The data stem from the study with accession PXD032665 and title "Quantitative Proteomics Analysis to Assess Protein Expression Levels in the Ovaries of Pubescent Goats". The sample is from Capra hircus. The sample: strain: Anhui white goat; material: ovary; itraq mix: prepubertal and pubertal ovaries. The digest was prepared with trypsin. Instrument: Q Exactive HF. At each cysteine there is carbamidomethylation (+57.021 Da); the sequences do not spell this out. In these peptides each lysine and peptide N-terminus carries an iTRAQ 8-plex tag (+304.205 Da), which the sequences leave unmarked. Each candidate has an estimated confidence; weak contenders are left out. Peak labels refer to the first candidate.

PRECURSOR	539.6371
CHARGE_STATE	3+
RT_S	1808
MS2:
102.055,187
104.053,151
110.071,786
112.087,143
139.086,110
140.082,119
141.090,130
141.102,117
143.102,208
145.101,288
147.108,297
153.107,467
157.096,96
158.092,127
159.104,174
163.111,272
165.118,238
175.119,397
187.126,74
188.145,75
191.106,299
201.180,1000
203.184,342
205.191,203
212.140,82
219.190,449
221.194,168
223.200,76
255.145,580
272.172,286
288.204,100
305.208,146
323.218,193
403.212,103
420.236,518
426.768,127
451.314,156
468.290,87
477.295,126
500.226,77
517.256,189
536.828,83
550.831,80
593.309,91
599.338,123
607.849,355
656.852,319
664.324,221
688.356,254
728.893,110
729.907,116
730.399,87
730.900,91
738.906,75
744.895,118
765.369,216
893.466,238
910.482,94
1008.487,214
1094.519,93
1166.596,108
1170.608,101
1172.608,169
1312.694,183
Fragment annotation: {"y1 +R": 175.119, "y2 +P": 272.172, "y3 +M": 403.212, "y4 +N": 517.256, "y5 +F": 664.324, "y6 +T": 765.369, "y7++ +K": 599.338, "b1 +D": 420.236, "b2++ +K": 426.768, "b3++ +T": 477.295, "b4++ +F": 550.831, "b5++ +N": 607.849, "y1-NH3": 158.092, "y2-NH3": 255.145, "y4-NH3": 500.226, "b3-H2O++": 468.290, "M immonium": 104.053, "R-NH3 immonium": 112.087}
Proposed sequence: DKTFNMPR
Probability correct: 0.99
Modifications: only the fixed ones; Formula: C57[13C]14H117N19[15N]2O19S; Monoisotopic mass: 1615.8966 Da; Precursor mass error: -4.4 ppm; Matched intensity: 29%; Bonds covered: 7 of 7; From protein: GB1/RHD3-type G domain-containing protein (LOC102170144, A0A452FG86); Protein positions: 216-223; Residues whose order the peaks leave open: none